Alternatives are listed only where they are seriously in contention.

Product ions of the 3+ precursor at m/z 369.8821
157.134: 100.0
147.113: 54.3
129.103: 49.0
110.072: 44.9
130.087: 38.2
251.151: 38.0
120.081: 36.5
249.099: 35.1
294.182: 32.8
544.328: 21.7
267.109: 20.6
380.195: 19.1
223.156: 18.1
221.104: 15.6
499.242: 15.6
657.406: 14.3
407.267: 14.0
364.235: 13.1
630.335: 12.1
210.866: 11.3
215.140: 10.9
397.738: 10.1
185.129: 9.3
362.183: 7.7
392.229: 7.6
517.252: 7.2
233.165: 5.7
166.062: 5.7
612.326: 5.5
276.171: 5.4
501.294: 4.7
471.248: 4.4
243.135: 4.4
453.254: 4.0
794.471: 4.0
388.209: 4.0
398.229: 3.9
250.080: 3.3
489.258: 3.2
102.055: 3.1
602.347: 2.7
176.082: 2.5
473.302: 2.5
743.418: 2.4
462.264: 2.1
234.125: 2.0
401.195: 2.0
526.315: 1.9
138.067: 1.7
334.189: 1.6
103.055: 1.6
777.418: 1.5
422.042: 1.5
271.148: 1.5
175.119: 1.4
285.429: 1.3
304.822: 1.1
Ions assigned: immonium E 102.06; immonium H 110.07; immonium F 120.08; y1-H2O 129.10; y1-NH3 130.09; y1 147.11; a2 157.13; b2 185.13; int LE-CO 215.14; int HI-CO 223.16; int LE 243.14; int EH-H2O 249.10; int HI 251.15; int EH 267.11; y2-H2O 276.17; y2 294.18; int LEH-H2O 362.18; int IHL 364.24; int LEH 380.20; int HIH 388.21; y6^2+ 397.74; y3 407.27; y7-H2O^2+ 453.25; y7^2+ 462.26; int HIHL 501.29; int EHIH 517.25; y4-H2O 526.32; y4 544.33; y5 657.41; y6 794.47
Interpretation: ALEHIHLFK - confident, 99%
Calculated mass: 1106.6237 Da | Intensity explained: 84% | Cleavages seen: 7 of 8 | Source protein: Cell shape-determining protein MreB (mreB, Q01465) | Protein positions: 325-333 | Observed mass: 1106.624 Da | Order not shown by the fragments: A1-L2

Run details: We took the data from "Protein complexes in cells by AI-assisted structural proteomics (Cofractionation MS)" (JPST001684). Material from Bacillus subtilis subsp. subtilis str. 168 was analysed. The sample: strain: 168. Proteins were subjected to digestion with trypsin. Data were collected on Q Exactive.